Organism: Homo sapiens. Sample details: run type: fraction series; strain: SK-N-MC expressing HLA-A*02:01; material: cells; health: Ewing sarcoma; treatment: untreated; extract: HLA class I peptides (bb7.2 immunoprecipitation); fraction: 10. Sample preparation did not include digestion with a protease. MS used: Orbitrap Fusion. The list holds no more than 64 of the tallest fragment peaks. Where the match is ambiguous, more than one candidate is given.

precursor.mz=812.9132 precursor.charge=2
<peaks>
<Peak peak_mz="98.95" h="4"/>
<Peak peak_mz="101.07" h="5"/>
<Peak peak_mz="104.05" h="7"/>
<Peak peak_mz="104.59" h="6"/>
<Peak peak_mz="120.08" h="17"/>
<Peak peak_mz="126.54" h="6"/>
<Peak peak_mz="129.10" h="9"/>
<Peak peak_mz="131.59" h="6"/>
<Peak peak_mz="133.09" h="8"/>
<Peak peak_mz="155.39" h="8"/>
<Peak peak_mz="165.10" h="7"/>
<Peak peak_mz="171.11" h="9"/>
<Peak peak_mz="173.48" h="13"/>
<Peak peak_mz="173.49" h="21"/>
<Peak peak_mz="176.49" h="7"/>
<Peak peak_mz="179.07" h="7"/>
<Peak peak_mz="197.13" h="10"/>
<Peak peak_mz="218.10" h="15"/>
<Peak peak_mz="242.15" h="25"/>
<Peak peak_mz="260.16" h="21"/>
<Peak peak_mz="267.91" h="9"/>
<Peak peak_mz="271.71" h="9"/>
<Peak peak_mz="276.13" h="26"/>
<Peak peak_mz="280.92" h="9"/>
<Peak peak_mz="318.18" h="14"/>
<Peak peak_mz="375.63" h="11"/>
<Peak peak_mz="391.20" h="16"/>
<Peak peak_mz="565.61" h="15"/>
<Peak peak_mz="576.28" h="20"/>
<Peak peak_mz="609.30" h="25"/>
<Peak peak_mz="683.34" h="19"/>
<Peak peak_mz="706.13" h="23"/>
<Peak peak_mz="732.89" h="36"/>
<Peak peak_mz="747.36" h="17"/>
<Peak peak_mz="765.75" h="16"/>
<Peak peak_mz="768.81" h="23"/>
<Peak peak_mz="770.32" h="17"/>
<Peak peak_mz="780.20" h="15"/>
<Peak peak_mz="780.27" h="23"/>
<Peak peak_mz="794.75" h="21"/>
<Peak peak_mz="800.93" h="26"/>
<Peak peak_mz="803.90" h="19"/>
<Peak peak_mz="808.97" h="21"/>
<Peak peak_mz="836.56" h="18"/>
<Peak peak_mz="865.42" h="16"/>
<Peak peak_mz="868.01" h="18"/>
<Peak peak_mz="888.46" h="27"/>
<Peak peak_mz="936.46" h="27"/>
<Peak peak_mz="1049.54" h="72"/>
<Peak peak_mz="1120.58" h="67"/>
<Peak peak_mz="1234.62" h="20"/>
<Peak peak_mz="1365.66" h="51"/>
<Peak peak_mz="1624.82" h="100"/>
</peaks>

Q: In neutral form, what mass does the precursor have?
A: With 1.00728 as the proton mass, (m/z − 1.00728) × 2 = 1623.812 Da.

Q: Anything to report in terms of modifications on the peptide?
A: No.

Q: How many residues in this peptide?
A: Peptide length = 14 residues.

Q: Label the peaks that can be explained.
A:
260.16  y2 +QL
391.20  y3 +M
576.28  y5 +AN
888.46  y8 +QAL
171.11  b2 +GI
318.18  b3 +F
609.30  b5 +QY
865.42  b7 +QQ
936.46  b8 +A
1049.54  b9 +L
1120.58  b10 +A
1234.62  b11 +N
1365.66  b12 +M
242.15  y2-H2O
803.90  precursor-H2O^2
1624.82  precursor
276.13  FQ internal
101.07  immonium Q
104.05  immonium M
120.08  immonium F

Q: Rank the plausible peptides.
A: GIFQYQQALANMQL [0.99]

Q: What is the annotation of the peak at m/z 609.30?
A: m/z 609.30 is assigned as b5, that is, the first 5 residues (GIFQY), charge 1+.

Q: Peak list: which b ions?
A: b2, b3, b5, b7, b8, b9, b10, b11 and b12.

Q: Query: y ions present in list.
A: y2, y3, y5 and y8.